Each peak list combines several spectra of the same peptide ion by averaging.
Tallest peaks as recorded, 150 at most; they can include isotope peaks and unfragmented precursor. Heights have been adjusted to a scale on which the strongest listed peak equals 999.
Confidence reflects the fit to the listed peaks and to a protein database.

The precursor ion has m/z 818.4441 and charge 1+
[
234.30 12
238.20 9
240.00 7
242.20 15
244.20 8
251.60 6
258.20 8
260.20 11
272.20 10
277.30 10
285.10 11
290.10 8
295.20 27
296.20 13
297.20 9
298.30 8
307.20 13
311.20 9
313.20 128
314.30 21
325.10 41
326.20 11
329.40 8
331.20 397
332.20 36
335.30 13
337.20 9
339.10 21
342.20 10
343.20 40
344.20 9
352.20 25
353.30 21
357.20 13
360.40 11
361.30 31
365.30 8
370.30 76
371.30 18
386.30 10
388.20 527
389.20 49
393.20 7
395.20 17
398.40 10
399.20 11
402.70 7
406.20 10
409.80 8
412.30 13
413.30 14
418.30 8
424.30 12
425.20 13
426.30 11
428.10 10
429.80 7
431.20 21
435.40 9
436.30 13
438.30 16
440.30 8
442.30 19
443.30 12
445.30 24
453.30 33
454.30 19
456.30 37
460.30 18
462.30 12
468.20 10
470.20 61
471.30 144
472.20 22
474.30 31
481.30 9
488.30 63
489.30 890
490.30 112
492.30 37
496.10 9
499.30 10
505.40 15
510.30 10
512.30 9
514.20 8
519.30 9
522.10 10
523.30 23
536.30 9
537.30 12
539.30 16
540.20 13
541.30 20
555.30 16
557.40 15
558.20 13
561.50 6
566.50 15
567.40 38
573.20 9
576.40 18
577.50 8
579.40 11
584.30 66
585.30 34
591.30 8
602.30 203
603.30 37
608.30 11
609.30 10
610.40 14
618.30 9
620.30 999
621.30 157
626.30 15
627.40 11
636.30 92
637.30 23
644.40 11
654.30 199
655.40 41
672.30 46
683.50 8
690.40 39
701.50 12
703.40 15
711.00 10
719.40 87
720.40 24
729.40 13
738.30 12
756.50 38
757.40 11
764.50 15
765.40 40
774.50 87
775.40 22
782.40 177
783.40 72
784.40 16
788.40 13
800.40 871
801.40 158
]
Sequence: VVMTGPSK (confidence 0.99)
Molecular formula: C35H63N9O11S; Calculated monoisotopic mass: 817.4368 Da; From protein: Glyceraldehyde-3-phosphate dehydrogenase A (gapA, P0A9B2); Residues the ladder does not order: P6-K8
Fragment matches:
* 313.20 = y3-H2O
* 331.20 = y3
* 388.20 = y4
* 389.20 = y4 isotope
* 471.30 = y5-H2O
* 472.20 = y5-H2O isotope
* 489.30 = y5
* 490.30 = y5 isotope
* 602.30 = y6-H2O
* 603.30 = y6-H2O isotope
* 620.30 = y6
* 621.30 = y6 isotope
* 654.30 = b7-H2O
* 655.40 = b7-H2O isotope
* 719.40 = y7
* 720.40 = y7 isotope
* 800.40 = precursor-H2O

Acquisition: Taxonomy: Escherichia coli. Fragmented by CID. Low-resolution MS/MS; allow 0.5 m/z on fragment masses.